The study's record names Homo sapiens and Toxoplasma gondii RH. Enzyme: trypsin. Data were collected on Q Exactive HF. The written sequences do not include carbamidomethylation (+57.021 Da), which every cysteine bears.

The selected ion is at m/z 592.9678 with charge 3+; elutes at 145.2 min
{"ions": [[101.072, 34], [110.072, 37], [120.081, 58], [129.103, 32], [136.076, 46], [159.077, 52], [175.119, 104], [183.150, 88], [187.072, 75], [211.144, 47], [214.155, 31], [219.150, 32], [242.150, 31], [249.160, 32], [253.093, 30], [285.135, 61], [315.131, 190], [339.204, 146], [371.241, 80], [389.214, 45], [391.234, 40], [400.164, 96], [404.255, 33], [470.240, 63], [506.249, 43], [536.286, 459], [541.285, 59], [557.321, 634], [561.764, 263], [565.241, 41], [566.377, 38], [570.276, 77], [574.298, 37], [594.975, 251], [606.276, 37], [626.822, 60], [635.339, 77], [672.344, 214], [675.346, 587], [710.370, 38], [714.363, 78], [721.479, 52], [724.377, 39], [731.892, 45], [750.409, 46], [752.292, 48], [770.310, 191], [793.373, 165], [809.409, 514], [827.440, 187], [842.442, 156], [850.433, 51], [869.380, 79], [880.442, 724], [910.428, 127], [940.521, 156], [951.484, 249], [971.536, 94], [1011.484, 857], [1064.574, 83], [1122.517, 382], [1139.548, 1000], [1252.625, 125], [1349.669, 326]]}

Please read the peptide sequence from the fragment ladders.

The precursor m/z of 592.9678 at charge 3+ translates to a neutral mass of 1775.882 Da.

Take water plus a proton (19.018) as the start and read the y series from the C-terminus:
y1 175.119: +156.101 = R
y3 371.241: +196.122 = possibly P + V (order not shown)
y4 557.321: +186.080 = W
y5 672.344: +115.023 = D
y6 809.409: +137.065 = H
y7 880.442: +71.033 = A
y8 1011.484: +131.042 = M
y9 1139.548: +128.064 = Q
y10 1252.625: +113.077 = L/I
y11 1349.669: +97.044 = P
Subtracting the last y ion from MH+: 427.22 = residues not identified by this step

b series, read from the N-terminus, beginning at a proton (1.007):
b? 187.072: +186.065 = possibly W, or A + D, or E + G (order not shown)
b? 315.131: +128.059 = Q

From b 315.131, y 1349.669 and the neutral mass: 113.10 = L/I

Sequence with mass gaps: [186.065 Da]QLPLQMAHDW[196.122 Da]R. Mass does not tell L from I, so L stands for either.

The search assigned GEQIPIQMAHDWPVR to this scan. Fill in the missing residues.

The gap of 186.065 is GE, calculated 186.064.
The gap of 196.122 is PV, calculated 196.121.
Total: 1775.878 Da calculated, 1775.882 Da from the precursor.

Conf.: firm
Peak assignments:
175.119: y1
371.241: y3
557.321: y4
672.344: y5
809.409: y6
880.442: y7
1011.484: y8
506.249: y8++
1139.548: y9
570.276: y9++
1252.625: y10
626.822: y10++
1349.669: y11
675.346: y11++
731.892: y12++
187.072: b2
315.131: b3
1122.517: y9-NH3
561.764: y9-NH3++
793.373: b14-NH3++
159.077: a2
183.150: int. IP-CO
211.144: int. IP
214.155: int. QI-CO
242.150: int. QI
253.093: int. HD
339.204: int. QIP
541.285: int. PIQMA
101.072: immonium Q
110.072: immonium H